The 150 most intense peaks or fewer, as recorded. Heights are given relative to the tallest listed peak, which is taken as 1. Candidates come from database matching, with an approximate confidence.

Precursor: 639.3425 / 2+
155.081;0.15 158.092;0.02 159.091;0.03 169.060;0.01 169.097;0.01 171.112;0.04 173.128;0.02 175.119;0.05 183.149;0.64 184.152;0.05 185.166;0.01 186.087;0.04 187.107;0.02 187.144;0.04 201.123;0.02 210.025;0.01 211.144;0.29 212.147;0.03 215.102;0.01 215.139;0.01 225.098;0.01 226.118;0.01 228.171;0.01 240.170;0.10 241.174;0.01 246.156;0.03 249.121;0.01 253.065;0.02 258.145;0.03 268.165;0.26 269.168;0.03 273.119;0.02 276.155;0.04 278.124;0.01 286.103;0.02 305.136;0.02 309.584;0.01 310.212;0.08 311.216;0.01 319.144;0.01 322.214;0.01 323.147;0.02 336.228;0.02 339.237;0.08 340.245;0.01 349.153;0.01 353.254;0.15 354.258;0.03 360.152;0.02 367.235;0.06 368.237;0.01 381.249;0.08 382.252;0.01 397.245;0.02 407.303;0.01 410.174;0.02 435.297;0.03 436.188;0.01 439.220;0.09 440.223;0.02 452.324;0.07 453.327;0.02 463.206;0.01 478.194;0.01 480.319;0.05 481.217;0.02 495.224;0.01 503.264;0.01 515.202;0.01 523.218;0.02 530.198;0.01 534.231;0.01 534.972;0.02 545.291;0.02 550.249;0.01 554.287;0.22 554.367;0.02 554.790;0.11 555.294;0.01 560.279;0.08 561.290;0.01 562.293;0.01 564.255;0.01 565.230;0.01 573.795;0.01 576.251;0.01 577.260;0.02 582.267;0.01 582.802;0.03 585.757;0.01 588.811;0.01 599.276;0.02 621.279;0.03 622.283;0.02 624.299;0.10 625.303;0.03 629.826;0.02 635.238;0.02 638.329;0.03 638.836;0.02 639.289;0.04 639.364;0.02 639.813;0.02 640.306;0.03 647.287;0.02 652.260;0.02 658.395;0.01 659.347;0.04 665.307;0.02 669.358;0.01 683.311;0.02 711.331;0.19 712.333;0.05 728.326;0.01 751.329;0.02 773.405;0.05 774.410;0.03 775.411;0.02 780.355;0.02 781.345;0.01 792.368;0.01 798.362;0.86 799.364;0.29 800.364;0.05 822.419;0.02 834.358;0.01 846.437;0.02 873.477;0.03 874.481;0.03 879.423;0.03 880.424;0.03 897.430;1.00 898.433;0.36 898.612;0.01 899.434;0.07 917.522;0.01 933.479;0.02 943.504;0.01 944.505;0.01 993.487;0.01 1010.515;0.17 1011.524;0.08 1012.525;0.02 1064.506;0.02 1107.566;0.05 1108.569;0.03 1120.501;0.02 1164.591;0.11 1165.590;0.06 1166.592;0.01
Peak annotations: 897.430 (y8); 798.362 (y7); 183.149 (PI-28 internal); 898.433 (y8 isotope); 799.364 (y7 isotope); 211.144 (PI internal); 268.165 (b3); 554.287 (y10^2+); 711.331 (y6); 1010.515 (y9); 353.254 (a4); 155.081 (GP internal); 1164.591 (y11); 554.790 (y10^2+ isotope); 240.170 (a3); 624.299 (y5); 439.220 (y3); 310.212 (PIV internal); 381.249 (b4); 1011.524 (y9 isotope); 452.324 (a5); 899.434 (y8 2nd isotope); 1165.590 (y11 isotope); 367.235 (GPIV internal); 712.333 (y6 isotope); 1107.566 (y10); 480.319 (b5); 800.364 (y7 2nd isotope); 184.152 (PI-28 internal isotope); 186.087 (GQ internal); 276.155 (y2); 171.112 (b2); 625.303 (y5 isotope); 269.168 (b3 isotope); 354.258 (a4 isotope); 1108.569 (y10 isotope); 258.145 (y2-18); 879.423 (y8-18); 212.147 (PI internal isotope); 880.424 (y8-18 isotope); 582.802 (y11^2+); 187.107 (VS internal); 780.355 (y7-18); 360.152 (SSGQ internal); 440.223 (y3 isotope); 397.245 (PIVS internal); 273.119 (SGQ internal); 1012.525 (y9 2nd isotope); 158.092 (GQ-28 internal); 453.327 (a5 isotope); 169.097 (VS-18 internal); 1166.592 (y11 2nd isotope); 311.216 (PIV internal isotope); 368.237 (GPIV internal isotope); 241.174 (a3 isotope); 555.294 (y10^2+ 2nd isotope); 573.795 (y11-18^2+); 550.249 (y4-17); 349.153 (GQY internal); 993.487 (y9-17); 382.252 (b4 isotope); 478.194 (GQYE internal)
Candidate: LGPIVSSGQYEK (confidence 0.99)
PTMs: none; Explained intensity: 79%; Bonds covered: 9 of 11; Observed mass: 1276.670 Da

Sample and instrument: The biological material was derived from Nicotiana benthamiana. The sample: material: leaf; treatment: biotin labelling; time: 2 h; extract: streptavidin enrichment of biotinylated proteins. The digesting enzyme was trypsin. Instrument: Q Exactive; fragmentation: HCD.